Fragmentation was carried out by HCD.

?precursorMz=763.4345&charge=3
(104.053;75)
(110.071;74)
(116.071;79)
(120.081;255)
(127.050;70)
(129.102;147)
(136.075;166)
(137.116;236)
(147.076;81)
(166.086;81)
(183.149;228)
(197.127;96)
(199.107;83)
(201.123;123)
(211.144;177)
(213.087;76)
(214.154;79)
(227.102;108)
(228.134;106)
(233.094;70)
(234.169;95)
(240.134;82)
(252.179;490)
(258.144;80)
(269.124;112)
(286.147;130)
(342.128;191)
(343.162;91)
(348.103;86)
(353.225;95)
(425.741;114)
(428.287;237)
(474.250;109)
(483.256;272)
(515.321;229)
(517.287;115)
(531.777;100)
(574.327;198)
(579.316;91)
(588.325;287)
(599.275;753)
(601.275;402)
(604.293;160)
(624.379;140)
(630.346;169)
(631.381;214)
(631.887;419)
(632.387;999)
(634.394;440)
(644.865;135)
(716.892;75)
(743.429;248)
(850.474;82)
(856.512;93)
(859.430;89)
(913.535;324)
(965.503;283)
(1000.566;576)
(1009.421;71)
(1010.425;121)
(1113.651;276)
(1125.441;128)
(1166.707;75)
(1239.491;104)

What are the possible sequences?
1) ERPKLPEDPLLSGLLDSPALK 99%

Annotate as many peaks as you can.
428.29 = y4 | 515.32 = y5 | 630.35 = y6 | 743.43 = y7 | 856.51 = y8 | 913.54 = y9 | 1000.57 = y10 | 1113.65 = y11 | 286.15 = b2 | 624.38 = b5 | 850.47 = b7 | 425.74 = b7(2+) | 965.50 = b8 | 483.26 = b8(2+) | 531.78 = b9(2+) | 588.33 = b10(2+) | 644.87 = b11(2+) | 716.89 = b13(2+) | 129.10 = y1-H2O | 269.12 = b2-NH3 | 474.25 = b8-H2O(2+) | 579.32 = b10-H2O(2+) | 240.13 = LSG-H2O internal | 258.14 = LSG internal | 342.13 = PED internal

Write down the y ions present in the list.
y4, y5, y6, y7, y8, y9, y10 and y11.

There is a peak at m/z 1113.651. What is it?
The peak at m/z 1113.651 is the ion y11, which here means the last 11 residues (LSGLLDSPALK), charge 1+.

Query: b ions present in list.
b2, b5, b7, b8, b9, b10, b11 and b13.

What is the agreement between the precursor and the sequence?
Calculated m/z 763.4335 implies an error of +1.3 ppm.